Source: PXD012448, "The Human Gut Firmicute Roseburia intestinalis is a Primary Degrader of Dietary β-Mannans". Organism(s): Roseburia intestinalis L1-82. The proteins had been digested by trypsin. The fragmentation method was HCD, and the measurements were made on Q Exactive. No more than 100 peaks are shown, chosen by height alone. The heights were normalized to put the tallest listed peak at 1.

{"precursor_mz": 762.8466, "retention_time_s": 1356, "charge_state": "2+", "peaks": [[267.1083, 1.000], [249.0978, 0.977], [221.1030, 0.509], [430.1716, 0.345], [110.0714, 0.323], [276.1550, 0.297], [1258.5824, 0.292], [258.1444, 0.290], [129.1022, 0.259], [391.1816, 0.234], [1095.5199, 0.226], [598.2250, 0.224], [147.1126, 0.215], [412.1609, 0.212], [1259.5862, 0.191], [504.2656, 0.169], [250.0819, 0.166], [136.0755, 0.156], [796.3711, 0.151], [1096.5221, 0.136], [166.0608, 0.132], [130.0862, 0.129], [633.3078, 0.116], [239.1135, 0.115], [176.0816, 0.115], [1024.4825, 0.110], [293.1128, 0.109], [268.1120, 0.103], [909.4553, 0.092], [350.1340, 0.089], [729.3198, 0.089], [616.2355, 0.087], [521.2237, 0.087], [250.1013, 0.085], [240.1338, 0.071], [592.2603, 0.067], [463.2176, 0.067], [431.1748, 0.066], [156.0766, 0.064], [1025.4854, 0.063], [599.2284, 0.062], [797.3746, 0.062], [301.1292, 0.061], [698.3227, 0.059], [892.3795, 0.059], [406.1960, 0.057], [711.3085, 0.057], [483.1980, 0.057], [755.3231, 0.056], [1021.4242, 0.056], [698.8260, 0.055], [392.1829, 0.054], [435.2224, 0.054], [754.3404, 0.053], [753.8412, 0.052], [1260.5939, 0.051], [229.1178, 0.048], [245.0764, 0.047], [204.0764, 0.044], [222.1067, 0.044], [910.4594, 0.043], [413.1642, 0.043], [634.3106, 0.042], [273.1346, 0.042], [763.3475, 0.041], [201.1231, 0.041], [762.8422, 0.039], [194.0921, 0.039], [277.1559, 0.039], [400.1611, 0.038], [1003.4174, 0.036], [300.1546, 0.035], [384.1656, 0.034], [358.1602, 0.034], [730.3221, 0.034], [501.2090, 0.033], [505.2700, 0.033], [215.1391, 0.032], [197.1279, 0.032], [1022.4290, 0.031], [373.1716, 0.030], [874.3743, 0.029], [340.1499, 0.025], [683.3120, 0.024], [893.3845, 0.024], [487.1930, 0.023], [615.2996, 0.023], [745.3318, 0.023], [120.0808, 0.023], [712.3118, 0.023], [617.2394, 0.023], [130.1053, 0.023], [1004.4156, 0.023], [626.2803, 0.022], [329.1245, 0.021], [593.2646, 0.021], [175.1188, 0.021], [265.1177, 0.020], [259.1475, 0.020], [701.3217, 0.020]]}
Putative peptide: EHYADIYEIDEK
Assignment confidence: 0.99
Molecular formula: C68H97N15O25
Error: +0.4 ppm
Marked peaks:
110.0714 H immonium
129.1022 y1-H2O+
130.0862 y1-NH3+
130.1053 y1-H2O+ M+1
136.0755 Y immonium
147.1126 y1+
201.1231 internal DI-CO
229.1178 internal DI
239.1135 a2+
245.0764 internal DE
249.0978 b2-H2O+
250.1013 b2-H2O+ M+1
258.1444 y2-H2O+
259.1475 y2-H2O+ M+1
265.1177 internal YE-CO
267.1083 b2+
268.1120 b2+ M+1
273.1346 internal HY-CO
276.1550 y2+
277.1559 internal IY
293.1128 internal YE
300.1546 internal ADI
301.1292 internal HY
340.1499 internal EID-H2O
350.1340 internal YAD
358.1602 internal EID
373.1716 y3-H2O+
391.1816 y3+
392.1829 internal DIY
406.1960 internal IYE
412.1609 b3-H2O+
413.1642 b3-H2O+ M+1
430.1716 b3+
431.1748 b3+ M+1
463.2176 internal YADI
483.1980 b4-H2O+
487.1930 internal HYAD
501.2090 b4+
504.2656 y4+
505.2700 y4+ M+1
521.2237 internal DIYE
598.2250 b5-H2O+
599.2284 b5-H2O+ M+1
615.2996 y5-H2O+
616.2355 b5+
617.2394 b5+ M+1
633.3078 y5+
634.3106 y5+ M+1
698.3227 y11++
698.8260 y11++ M+1
701.3217 a6+
711.3085 b6-H2O+
712.3118 b6-H2O+ M+1
729.3198 b6+
730.3221 b6+ M+1
753.8412 precursor-H2O++
754.3404 precursor-H2O++ M+1
762.8422 precursor++
763.3475 precursor++ M+1
796.3711 y6+
797.3746 y6+ M+1
874.3743 b7-H2O+
892.3795 b7+
893.3845 b7+ M+1
909.4553 y7+
910.4594 y7+ M+1
1003.4174 b8-H2O+
1004.4156 b8-H2O+ M+1
1021.4242 b8+
1022.4290 b8+ M+1
1024.4825 y8+
1025.4854 y8+ M+1
1095.5199 y9+
1096.5221 y9+ M+1
1258.5824 y10+
1259.5862 y10+ M+1
1260.5939 y10+ M+2